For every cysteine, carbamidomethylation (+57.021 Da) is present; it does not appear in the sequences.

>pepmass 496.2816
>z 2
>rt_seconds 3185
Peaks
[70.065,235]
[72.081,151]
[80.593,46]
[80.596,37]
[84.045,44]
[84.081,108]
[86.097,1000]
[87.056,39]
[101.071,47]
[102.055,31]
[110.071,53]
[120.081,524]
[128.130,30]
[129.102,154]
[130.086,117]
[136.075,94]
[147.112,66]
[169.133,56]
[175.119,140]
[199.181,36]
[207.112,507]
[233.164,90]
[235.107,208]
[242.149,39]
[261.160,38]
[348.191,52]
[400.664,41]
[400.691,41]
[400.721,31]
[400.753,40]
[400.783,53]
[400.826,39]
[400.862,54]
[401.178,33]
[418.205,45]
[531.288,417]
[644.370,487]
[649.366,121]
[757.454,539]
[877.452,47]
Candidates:
1. SFLLINER - 0.99
Elemental formula: C45H74N12O13; Monoisotopic mass: 990.5498 Da; Precursor error: -1.2 ppm; Intensity explained: 71%; Bond coverage: 5 of 7; Taxon: Schistosoma mansoni; Observed mass: 990.549 Da; Order taken from the database: S1-F2, N6-E7
What each peak is: [(86.097, "imm. L/I"), (757.454, "y6"), (120.081, "imm. F"), (207.112, "a2"), (644.370, "y5"), (531.288, "y4"), (235.107, "b2"), (175.119, "y1"), (233.164, "internal FL-CO"), (348.191, "b3"), (418.205, "y3"), (84.045, "imm. E-H2O"), (87.056, "imm. N"), (261.160, "internal FL"), (401.178, "y3-NH3"), (102.055, "imm. E")]

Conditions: In terms of species, the sample is from Schistosoma mansoni. Sample details: material: esophageal fragment of adult worm; time: adult, 45 days after mouse infection. Cleavage enzyme: trypsin. Acquisition instrument: Q Exactive HF.